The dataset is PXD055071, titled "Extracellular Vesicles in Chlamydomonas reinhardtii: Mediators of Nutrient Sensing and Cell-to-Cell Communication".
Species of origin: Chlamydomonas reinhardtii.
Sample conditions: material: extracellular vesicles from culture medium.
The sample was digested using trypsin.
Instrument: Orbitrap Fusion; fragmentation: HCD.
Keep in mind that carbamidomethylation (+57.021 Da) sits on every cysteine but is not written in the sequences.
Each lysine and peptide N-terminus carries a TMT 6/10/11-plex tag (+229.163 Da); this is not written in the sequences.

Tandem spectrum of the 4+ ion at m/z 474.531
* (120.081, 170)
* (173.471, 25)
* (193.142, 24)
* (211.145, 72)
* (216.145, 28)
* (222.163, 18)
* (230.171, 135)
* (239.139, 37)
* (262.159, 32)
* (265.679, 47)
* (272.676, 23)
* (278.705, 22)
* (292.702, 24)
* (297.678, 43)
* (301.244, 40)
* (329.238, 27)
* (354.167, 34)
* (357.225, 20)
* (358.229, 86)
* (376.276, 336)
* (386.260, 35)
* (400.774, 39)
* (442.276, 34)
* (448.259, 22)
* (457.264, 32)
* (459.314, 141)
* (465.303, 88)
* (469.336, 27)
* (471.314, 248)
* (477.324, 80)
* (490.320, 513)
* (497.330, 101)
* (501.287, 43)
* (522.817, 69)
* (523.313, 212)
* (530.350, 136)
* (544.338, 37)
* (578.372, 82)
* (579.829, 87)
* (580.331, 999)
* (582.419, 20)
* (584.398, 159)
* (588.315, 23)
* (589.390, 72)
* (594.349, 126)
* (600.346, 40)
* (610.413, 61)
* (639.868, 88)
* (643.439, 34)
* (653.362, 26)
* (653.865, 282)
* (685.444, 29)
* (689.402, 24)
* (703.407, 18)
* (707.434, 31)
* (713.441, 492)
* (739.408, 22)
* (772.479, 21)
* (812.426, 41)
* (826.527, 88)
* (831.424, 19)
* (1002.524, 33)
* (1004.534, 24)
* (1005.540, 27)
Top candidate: VGWKDDFVNK (near certain, 99%)
Monoisotopic mass: 1894.0921 Da | Backbone bonds with an ion: 8 of 9 | Measured neutral mass: 1894.095 Da | Order not shown by the fragments: W3-K4
Assignments: 120.081 is F immonium, 230.171 is whole tag, 301.244 is a1, 329.238 is b1, 376.276 is y1, 386.260 is b2, 465.303 is b4^2, 490.320 is y2, 522.817 is b5^2, 580.331 is b6^2, 589.390 is y3, 653.865 is b7^2
Probably co-isolated: QIIELAM(ox)K, charge 3, m/z 473.96; its peaks: 471.314 is b2, 523.313 is y2, 584.398 is b3, 594.349 is y3, 707.434 is y4, 713.441 is b4, 826.527 is b5